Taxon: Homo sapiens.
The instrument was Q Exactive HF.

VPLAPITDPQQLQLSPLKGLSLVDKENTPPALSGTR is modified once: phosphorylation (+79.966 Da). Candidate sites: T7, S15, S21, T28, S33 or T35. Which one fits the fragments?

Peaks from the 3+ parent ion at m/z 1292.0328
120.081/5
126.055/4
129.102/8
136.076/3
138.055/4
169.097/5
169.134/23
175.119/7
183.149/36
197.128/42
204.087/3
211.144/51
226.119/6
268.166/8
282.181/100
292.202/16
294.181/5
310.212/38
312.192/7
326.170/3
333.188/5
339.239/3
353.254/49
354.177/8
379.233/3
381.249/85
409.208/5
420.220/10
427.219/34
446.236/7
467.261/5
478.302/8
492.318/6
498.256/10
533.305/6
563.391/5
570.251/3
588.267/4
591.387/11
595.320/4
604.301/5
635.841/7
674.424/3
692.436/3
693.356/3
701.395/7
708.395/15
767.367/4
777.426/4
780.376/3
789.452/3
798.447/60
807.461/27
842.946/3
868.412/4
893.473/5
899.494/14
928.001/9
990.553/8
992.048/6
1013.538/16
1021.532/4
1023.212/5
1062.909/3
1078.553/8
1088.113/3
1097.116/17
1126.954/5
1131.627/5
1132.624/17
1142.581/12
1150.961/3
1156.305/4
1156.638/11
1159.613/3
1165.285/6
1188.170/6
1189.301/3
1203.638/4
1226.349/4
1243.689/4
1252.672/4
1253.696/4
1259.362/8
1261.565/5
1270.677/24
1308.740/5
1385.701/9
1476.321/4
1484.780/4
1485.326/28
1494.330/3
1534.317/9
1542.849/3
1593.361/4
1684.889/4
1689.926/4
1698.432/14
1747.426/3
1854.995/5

The modification sits at S15, so the peptide is VPLAPITDPQQLQLS[Phospho]PLKGLSLVDKENTPPALSGTR. y18²⁺ at 928.001, y19²⁺ at 992.048 and y21²⁺ at 1097.116 can be explained by S15 but not by S21. The ions b7 at 692.436, b8 at 807.461 and y28²⁺ at 1534.317 fit S15 and not T7. ion(s): y10 at 1013.538, y21²⁺ at 1097.116 and y12 at 1270.677 | fits: S15 | does not fit: T28.

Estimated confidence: almost certain, 99%
Explained peaks: {"internal AP": 169.097, "a2": 169.134, "y1": 175.119, "internal PL-CO": 183.149, "b2": 197.128, "internal PL": 211.144, "internal PQ": 226.119, "internal PLA": 282.181, "b3-H2O": 292.202, "internal PIT-H2O": 294.181, "b3": 310.212, "internal PIT": 312.192, "y3": 333.188, "internal PLK": 339.239, "a4": 353.254, "internal PQQ": 354.177, "internal PLAP": 379.233, "b4": 381.249, "y4": 420.220, "internal PITD": 427.219, "internal PQQL": 467.261, "b5": 478.302, "internal PLAPI": 492.318, "y5": 533.305, "a6": 563.391, "b6": 591.387, "internal PQQLQ": 595.320, "y12²⁺": 635.841, "b7-H2O": 674.424, "b7": 692.436, "y13²⁺": 693.356, "y7": 701.395, "internal PQQLQL": 708.395, "b8-H2O": 789.452, "y8": 798.447, "b8": 807.461, "y16²⁺": 842.946, "y9": 899.494, "y18²⁺": 928.001, "y19²⁺": 992.048, "y10": 1013.538, "y21-H2O²⁺": 1088.113, "y21²⁺": 1097.116, "y22-H3PO4²⁺": 1131.627, "y11": 1142.581, "y23-H3PO4²⁺": 1188.170, "y12-H2O": 1252.672, "y12-H2O+i": 1253.696, "p-H3PO4³⁺": 1259.362, "y12": 1270.677, "y25-H3PO4²⁺": 1308.740, "y13": 1385.701, "y14": 1484.780, "y28-H3PO4²⁺": 1485.326, "y28²⁺": 1534.317, "y29-H3PO4²⁺": 1542.849, "y30-H3PO4²⁺": 1593.361, "y16": 1684.889, "y32-H3PO4²⁺": 1698.432, "y32²⁺": 1747.426, "y18": 1854.995}